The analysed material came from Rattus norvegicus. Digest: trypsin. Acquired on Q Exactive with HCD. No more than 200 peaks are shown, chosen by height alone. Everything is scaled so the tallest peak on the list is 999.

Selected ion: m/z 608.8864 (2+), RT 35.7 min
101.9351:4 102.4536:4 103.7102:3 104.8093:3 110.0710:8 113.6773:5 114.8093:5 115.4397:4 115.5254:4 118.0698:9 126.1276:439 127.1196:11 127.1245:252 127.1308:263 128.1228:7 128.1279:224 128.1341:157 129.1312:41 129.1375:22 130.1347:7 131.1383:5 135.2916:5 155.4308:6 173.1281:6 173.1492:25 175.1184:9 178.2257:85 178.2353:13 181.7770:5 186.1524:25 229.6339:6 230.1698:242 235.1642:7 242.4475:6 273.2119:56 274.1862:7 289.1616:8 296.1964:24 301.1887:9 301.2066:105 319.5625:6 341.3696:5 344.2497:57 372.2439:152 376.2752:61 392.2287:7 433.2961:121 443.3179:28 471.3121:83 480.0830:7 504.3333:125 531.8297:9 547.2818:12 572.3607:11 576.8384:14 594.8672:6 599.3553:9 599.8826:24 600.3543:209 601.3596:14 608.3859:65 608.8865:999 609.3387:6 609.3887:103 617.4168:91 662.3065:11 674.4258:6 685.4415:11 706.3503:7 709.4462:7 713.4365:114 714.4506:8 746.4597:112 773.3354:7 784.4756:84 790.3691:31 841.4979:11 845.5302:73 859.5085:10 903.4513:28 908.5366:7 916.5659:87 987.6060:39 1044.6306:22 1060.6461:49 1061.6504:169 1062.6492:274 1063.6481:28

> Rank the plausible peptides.
(+229.16)-AAVELAGK(+229.16) [0.99]

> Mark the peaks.
376.2752  y1
433.2961  y2
504.3333  y3
617.4168  y4
746.4597  y5
845.5302  y6
916.5659  y7
301.2066  b1
372.2439  b2
471.3121  b3
600.3543  b4
713.4365  b5
784.4756  b6
841.4979  b7
273.2119  a1
344.2497  a2
443.3179  a3
572.3607  a4
685.4415  a5
599.8826  parent-H2O²⁺
608.8865  parent²⁺
230.1698  whole tag
126.1276  reporter
127.1196  reporter
127.1245  reporter
127.1308  reporter
128.1228  reporter
128.1279  reporter
128.1341  reporter
129.1312  reporter
129.1375  reporter
130.1347  reporter
131.1383  reporter
601.3596  b4 M+1
609.3887  parent²⁺ M+1

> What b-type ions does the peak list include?
b1, b2, b3, b4, b5, b6 and b7.

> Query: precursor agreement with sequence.
Expected m/z 608.8869; deviation -0.8 ppm.

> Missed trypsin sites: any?
No missed sites.